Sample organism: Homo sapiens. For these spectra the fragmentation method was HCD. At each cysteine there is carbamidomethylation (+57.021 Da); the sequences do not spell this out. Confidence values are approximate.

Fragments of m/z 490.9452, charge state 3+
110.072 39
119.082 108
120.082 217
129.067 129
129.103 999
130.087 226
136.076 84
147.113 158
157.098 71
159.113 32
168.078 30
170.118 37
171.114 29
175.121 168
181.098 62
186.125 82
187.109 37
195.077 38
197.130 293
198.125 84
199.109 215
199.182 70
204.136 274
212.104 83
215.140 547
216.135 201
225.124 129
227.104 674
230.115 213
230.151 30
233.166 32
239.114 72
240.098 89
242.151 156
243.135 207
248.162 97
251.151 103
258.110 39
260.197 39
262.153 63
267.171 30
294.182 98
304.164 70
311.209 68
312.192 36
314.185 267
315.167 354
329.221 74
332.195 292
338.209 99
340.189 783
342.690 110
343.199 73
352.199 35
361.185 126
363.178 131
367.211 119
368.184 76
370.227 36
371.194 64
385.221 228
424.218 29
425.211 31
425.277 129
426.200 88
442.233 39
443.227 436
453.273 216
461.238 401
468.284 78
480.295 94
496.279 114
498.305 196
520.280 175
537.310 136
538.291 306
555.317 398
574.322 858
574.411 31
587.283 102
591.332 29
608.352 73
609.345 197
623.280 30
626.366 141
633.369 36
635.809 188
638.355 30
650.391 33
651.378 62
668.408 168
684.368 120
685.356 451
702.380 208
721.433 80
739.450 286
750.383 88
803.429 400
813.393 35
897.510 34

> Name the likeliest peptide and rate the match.
SKPELITQLEQGK
Assignment confidence: 99%

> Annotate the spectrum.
{"129.103": "y1-H2O", "574.322": "y5", "340.189": "int PEL", "685.356": "y6-NH3", "443.227": "y4-H2O", "461.238": "y4", "803.429": "y7", "555.317": "b5", "315.167": "y3-NH3", "538.291": "b5-NH3", "332.195": "y3", "204.136": "y2", "314.185": "y3-H2O", "130.087": "y1-NH3", "453.273": "int PELI", "199.109": "b2-NH3", "702.380": "y6", "216.135": "b2", "147.113": "y1", "537.310": "b5-H2O", "684.368": "y6-H2O", "342.690": "y6-H2O++", "198.125": "b2-H2O", "186.125": "y2-H2O", "468.284": "int KPEL", "343.199": "int ITQ", "157.098": "b3++", "371.194": "int QLE", "651.378": "b6-NH3", "442.233": "b4", "187.109": "y2-NH3", "897.510": "b8", "650.391": "b6-H2O", "424.218": "b4-H2O"}